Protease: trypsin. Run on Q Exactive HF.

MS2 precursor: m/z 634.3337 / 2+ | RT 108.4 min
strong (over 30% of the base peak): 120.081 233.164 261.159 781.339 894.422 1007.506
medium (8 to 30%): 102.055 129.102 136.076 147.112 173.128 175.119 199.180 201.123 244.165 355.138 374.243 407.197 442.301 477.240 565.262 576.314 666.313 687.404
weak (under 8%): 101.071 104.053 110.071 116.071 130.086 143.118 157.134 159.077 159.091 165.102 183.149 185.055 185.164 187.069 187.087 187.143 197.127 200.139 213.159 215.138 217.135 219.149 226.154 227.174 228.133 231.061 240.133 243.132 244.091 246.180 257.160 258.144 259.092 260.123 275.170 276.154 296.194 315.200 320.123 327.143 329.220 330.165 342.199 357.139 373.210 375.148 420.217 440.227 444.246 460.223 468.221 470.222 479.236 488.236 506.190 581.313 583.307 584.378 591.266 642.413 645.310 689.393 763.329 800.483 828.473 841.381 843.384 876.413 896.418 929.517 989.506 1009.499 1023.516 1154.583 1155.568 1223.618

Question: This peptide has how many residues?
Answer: 11 residues in total.

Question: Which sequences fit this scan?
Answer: LFLLDTSAMEK
Match confidence: 99%

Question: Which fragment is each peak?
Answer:
147.11	y1
276.15	y2
407.20	y3
565.26	y5
666.31	y6
781.34	y7
894.42	y8
1007.51	y9
1154.58	y10
261.16	b2
374.24	b3
129.10	y1-H2O
130.09	y1-NH3
258.14	y2-H2O
460.22	y4-H2O
763.33	y7-H2O
876.41	y8-H2O
233.16	a2
159.08	int. SA
199.18	int. LL-CO
227.17	int. LL
260.12	int. TSA
330.17	int. LDT
342.20	int. LLD
375.15	int. DTSA
102.06	imm(E)
104.05	imm(M)
120.08	imm(F)

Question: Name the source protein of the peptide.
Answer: Glycerol uptake operon antiterminator regulatory protein (BATR1942_02235, A0ABM5LUI1), residues 104 to 114.

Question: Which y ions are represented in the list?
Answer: y1, y2, y3, y5, y6, y7, y8, y9 and y10.

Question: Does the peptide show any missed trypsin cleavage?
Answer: Count: 0.